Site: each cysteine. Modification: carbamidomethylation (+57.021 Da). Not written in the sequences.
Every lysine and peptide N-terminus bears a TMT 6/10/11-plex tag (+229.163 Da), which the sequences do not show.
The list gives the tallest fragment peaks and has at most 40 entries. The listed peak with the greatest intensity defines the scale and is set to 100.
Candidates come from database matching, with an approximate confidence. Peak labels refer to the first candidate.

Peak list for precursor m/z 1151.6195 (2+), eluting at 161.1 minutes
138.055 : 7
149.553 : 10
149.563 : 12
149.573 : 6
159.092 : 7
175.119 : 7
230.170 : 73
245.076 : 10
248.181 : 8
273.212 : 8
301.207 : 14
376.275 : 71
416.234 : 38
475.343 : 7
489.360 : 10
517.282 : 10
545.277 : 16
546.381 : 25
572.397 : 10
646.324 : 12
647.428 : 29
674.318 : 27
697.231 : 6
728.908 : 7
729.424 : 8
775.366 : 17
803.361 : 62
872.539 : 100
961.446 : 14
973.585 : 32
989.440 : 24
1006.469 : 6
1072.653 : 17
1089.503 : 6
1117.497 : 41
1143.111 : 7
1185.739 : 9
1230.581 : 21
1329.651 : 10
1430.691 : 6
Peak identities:
imm W: 159.092
cleaved tag: 230.170
int. DE: 245.076
a1+: 273.212
b1+: 301.207
y1+: 376.275
b2+: 416.234
y2+: 489.360
a3+: 517.282
b3+: 545.277
y3+: 546.381
a4+: 646.324
y4+: 647.428
b4+: 674.318
a5+: 775.366
b5+: 803.361
y6+: 872.539
a6+: 961.446
y7+: 973.585
b6+: 989.440
y8+: 1072.653
a7+: 1089.503
b7+: 1117.497
parent-NH3++: 1143.111
y9+: 1185.739
b8+: 1230.581
b9+: 1329.651
b10+: 1430.691
Matches:
1. ADEEEWQIVTPQTGLK (very high)
Modifications: only the fixed ones | Elemental formula: C97[13C]8H166N22[15N]2O33 | Error: -0.6 ppm | Explained intensity: 88% | Backbone bonds with an ion: 14 of 15 | Precursor neutral mass: 2301.224 Da | Residues whose order the peaks leave open: P11-Q12

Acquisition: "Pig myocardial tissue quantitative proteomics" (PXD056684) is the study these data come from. The material is from Sus scrofa domesticus. Sample details: strain: Large White; material: myocardial tissue. Protein digestion was performed with trypsin. Acquisition: HCD on Orbitrap Fusion.